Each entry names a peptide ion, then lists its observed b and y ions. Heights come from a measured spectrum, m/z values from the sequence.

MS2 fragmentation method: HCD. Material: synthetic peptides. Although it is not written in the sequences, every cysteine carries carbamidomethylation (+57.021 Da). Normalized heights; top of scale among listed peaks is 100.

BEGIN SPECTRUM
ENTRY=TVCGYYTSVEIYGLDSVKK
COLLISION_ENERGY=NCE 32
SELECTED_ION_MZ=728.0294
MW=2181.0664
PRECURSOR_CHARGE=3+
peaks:
147.11[21] y1,
201.12[52] b2,
275.21[24] y2,
361.15[7] b3,
374.28[5] y3,
455.26[10] y8(2+),
461.31[34] y4,
576.34[26] y5,
581.24[6] b5,
669.37[4] y12(2+),
689.42[14] y6,
719.89[11] y13(2+),
744.30[3] b6,
746.44[87] y7,
801.42[12] y14(2+),
845.35[3] b7,
882.96[4] y15(2+),
909.50[100] y8,
932.38[4] b8,
991.48[16] y17(2+),
1022.59[46] y9,
1031.45[4] b9,
1151.63[74] y10,
1250.70[26] y11,
1337.73[38] y12,
1438.78[40] y13,
1601.84[12] y14
END SPECTRUM

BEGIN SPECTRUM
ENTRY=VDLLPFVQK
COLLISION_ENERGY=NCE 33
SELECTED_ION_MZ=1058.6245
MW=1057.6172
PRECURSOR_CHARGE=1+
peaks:
147.11[3] y1,
215.10[10] b2,
275.17[21] y2,
328.19[47] b3,
374.24[26] y3,
441.27[11] b4,
521.31[7] y4,
538.32[5] b5,
618.36[100] y5,
685.39[5] b6,
731.45[7] y6
END SPECTRUM

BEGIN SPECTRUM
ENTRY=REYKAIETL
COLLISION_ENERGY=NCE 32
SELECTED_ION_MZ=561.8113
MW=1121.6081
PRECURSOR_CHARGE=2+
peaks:
132.10[49] y1,
233.15[98] y2,
324.68[12] b5(2+),
362.19[16] y3,
381.22[31] b6(2+),
445.74[29] b7(2+),
449.21[33] b3,
496.26[45] b8(2+),
577.31[49] b4,
648.35[75] b5,
761.43[98] b6,
890.47[100] b7
END SPECTRUM

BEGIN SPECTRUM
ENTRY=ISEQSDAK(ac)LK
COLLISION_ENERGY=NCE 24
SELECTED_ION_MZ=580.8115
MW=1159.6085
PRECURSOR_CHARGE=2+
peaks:
147.11[16] y1,
201.12[42] b2,
260.20[17] y2,
330.17[8] b3,
352.20[1] y6(2+),
416.23[14] y7(2+),
430.30[14] y3,
458.22[18] b4,
480.75[36] y8(2+),
501.34[18] y4,
524.27[41] y9(2+),
545.26[4] b5,
616.37[30] y5,
660.28[4] b6,
703.40[100] y6,
731.32[2] b7,
831.46[63] y7,
901.43[6] b8,
960.50[65] y8,
1014.51[7] b9,
1047.53[91] y9
END SPECTRUM